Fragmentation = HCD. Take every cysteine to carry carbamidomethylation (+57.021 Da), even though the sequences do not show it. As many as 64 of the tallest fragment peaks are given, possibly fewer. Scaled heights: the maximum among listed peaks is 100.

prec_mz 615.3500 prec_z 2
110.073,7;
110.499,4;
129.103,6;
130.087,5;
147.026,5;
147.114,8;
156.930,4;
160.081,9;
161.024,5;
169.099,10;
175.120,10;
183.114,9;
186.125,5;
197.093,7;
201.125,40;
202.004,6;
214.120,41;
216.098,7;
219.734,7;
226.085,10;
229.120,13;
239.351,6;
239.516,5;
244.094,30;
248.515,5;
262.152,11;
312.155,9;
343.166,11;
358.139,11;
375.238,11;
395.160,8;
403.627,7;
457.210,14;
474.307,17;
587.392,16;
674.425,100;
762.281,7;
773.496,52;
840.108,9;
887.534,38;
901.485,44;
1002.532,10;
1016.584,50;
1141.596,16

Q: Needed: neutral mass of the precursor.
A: Using (m/z − 1.00728) × 2, the mass is 1228.685 Da.

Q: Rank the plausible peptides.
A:
* VNENVSLVISR	0.99

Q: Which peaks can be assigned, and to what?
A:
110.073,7 ?;
110.499,4 ?;
129.103,6 ?;
130.087,5 ?;
147.026,5 ?;
147.114,8 ?;
156.930,4 ?;
160.081,9 ?;
161.024,5 ?;
169.099,10 ?;
175.120,10 y1;
183.114,9 SL-H2O internal;
186.125,5 a2;
197.093,7 b2-NH3;
201.125,40 SL internal;
202.004,6 ?;
214.120,41 b2;
216.098,7 NE-CO internal;
219.734,7 ?;
226.085,10 NE-H2O internal;
229.120,13 ?;
239.351,6 ?;
239.516,5 ?;
244.094,30 NE internal;
248.515,5 ?;
262.152,11 y2;
312.155,9 ?;
343.166,11 b3;
358.139,11 NEN internal;
375.238,11 y3;
395.160,8 ?;
403.627,7 ?;
457.210,14 b4;
474.307,17 y4;
587.392,16 y5;
674.425,100 y6;
762.281,7 ?;
773.496,52 y7;
840.108,9 ?;
887.534,38 y8;
901.485,44 ?;
1002.532,10 ?;
1016.584,50 y9;
1141.596,16 ?